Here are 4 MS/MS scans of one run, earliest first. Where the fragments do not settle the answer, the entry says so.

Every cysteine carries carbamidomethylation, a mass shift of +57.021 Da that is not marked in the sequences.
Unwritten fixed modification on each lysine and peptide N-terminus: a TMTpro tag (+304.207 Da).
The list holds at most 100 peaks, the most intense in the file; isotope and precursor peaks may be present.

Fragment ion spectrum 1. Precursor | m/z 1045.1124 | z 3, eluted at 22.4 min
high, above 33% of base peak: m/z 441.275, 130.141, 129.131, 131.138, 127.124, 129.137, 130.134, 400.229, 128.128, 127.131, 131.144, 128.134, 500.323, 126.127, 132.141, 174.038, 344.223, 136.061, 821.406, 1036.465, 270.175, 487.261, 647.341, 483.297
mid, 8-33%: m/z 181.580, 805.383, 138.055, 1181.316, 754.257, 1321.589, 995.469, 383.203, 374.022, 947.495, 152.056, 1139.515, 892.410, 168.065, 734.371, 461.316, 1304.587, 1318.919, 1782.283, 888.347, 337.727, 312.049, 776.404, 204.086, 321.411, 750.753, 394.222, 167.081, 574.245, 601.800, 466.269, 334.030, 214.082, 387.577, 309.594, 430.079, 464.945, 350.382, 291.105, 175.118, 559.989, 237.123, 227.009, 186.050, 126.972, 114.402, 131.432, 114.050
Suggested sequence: unassigned

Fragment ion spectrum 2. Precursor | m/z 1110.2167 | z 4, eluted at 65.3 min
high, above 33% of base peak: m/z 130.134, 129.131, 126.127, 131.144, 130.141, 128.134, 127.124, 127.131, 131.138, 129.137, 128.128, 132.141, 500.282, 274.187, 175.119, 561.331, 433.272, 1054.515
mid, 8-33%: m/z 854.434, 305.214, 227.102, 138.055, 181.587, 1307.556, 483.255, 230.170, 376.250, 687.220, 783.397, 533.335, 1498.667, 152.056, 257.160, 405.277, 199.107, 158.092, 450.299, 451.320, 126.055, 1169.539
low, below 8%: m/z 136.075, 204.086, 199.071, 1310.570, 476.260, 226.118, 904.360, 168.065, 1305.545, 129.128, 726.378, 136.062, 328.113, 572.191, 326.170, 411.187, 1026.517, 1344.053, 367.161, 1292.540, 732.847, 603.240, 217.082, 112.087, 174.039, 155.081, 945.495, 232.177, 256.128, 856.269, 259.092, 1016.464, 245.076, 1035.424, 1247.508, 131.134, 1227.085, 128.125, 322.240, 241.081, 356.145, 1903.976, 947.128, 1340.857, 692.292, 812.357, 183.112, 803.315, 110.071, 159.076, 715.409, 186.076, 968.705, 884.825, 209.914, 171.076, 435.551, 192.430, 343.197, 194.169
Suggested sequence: none found

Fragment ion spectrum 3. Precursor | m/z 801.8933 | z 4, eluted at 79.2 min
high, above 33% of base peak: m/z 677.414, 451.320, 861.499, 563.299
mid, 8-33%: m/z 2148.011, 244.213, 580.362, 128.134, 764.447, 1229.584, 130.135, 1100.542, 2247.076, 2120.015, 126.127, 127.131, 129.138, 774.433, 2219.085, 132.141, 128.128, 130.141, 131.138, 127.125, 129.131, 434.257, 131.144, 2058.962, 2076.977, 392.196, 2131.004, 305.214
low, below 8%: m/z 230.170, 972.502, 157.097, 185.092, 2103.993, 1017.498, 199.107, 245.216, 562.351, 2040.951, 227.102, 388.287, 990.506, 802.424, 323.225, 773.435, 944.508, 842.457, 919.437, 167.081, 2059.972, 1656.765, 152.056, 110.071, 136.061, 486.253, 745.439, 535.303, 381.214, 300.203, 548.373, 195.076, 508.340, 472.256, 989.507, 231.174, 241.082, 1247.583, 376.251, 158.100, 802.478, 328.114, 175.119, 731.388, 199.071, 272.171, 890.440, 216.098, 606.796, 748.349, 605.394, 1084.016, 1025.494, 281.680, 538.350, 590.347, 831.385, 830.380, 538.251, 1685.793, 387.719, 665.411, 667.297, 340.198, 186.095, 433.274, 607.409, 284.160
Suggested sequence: none found

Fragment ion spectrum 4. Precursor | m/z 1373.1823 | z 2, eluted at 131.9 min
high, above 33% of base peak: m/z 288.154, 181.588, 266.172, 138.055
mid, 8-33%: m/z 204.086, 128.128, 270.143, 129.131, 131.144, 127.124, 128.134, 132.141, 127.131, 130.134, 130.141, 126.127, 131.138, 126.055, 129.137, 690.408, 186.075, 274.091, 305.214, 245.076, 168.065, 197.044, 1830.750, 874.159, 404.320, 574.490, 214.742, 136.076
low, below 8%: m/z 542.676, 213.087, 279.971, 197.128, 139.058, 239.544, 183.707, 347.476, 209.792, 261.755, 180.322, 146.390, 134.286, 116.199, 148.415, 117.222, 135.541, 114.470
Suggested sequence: none found

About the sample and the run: This one is from Mus musculus. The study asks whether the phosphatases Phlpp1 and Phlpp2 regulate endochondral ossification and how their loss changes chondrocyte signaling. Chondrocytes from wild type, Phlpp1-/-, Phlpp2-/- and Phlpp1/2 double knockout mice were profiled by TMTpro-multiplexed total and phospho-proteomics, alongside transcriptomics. Sample conditions: material: chondrocytes; extract: phosphopeptide enriched (Fe-NTA); fraction: 08. Digested with trypsin. Measured on Orbitrap Fusion Lumos.